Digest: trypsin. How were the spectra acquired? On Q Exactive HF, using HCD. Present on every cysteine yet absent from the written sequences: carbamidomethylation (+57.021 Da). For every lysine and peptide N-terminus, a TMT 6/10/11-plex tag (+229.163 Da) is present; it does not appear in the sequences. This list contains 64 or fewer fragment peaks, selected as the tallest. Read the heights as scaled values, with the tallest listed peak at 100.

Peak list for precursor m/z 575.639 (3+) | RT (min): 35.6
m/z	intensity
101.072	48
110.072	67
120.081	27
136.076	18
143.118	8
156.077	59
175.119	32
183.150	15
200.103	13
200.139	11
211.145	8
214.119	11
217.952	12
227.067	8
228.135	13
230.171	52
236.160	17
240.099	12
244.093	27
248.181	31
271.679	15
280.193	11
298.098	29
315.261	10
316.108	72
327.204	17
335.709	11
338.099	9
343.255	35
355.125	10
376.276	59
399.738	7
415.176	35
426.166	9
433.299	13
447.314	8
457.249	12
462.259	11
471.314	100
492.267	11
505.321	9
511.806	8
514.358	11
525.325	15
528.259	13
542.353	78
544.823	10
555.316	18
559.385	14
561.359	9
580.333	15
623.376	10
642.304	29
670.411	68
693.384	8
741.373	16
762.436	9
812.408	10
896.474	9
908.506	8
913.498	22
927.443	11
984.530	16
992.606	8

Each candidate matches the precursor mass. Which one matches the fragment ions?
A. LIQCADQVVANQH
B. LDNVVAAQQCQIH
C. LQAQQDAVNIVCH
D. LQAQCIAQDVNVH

(C)

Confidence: firm
What each peak is: y1 +H = 156.077, y2 +C = 316.108, y3 +V = 415.176, y4 +I = 528.259, y5 +N = 642.304, y6 +V = 741.373, y7 +A = 812.408, y8 +D = 927.443, b1 +L = 343.255, b2 +Q = 471.314, b3 +A = 542.353, b4 +Q = 670.411, b6 +QD = 913.498, b7 +A = 984.530, y2-H2O = 298.098, b3-NH3 = 525.325, b6-NH3 = 896.474, a1 = 315.261, a3 = 514.358, internal QA = 200.103, internal NI-CO = 200.139, internal VN = 214.119, internal NI = 228.135, internal QD = 244.093, internal VNI = 327.204, Q immonium = 101.072, H immonium = 110.072, tag ion = 230.171